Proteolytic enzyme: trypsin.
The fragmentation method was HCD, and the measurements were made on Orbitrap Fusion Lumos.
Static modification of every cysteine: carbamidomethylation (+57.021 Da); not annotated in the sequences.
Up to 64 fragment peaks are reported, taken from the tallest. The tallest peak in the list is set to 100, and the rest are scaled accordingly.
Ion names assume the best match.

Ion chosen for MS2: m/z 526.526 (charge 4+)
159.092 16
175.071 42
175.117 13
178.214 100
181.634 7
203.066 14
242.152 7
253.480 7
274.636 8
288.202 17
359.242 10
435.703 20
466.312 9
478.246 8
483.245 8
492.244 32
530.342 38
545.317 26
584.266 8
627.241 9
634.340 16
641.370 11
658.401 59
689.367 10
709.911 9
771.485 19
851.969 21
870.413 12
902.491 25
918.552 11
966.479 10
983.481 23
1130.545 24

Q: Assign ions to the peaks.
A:
y1	175.12
y2	288.20
y3	530.34
y4	658.40
y5	771.49
y6	918.55
y12^2	851.97
y13^2	902.49
b2	203.07
y4-17	641.37
b10-18^2	584.27
a2	175.07
int(IQ)	242.15

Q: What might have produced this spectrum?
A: {"DSPTQEREELFIQK[GG]LR": "confident, 99%"}

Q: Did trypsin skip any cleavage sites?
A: 1: after R7.